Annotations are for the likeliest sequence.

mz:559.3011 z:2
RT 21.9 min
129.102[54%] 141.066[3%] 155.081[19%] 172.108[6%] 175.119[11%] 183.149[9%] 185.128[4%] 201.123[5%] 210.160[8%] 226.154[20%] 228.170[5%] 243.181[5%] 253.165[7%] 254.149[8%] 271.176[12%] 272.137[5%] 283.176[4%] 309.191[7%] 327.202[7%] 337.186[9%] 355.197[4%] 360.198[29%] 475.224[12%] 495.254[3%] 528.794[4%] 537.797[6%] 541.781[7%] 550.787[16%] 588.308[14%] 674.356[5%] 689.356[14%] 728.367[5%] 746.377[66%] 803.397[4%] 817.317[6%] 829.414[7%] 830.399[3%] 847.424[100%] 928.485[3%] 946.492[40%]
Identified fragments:
172.108 → b1
175.119 → y1
201.123 → int. VT
243.181 → a2
253.165 → b2-H2O
254.149 → b2-NH3
271.176 → b2
272.137 → y2-NH3
355.197 → b3-NH3
360.198 → y3
475.224 → y4
550.787 → parent-NH3^2
588.308 → y5
689.356 → y6
728.367 → y7-H2O
746.377 → y7
829.414 → y8-H2O
830.399 → y8-NH3
847.424 → y8
928.485 → y9-H2O
946.492 → y9
Top hit: [Carbamyl]-KVTGTLDANR, confident
PTMs: carbamylation on the N-terminus | Formula: C45H80N16O17 | Monoisotopic mass: 1116.5887 Da

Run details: Sample: Homo sapiens. Sample conditions: clinical group: histologically normal; time: fetal; material: testis; extract: basic reversed-phase peptide fractionation; method: basic reversed-phase fractionation, LTQ Orbitrap Elite; fraction: 10. Cleavage enzyme: trypsin. Fragmentation mode: HCD.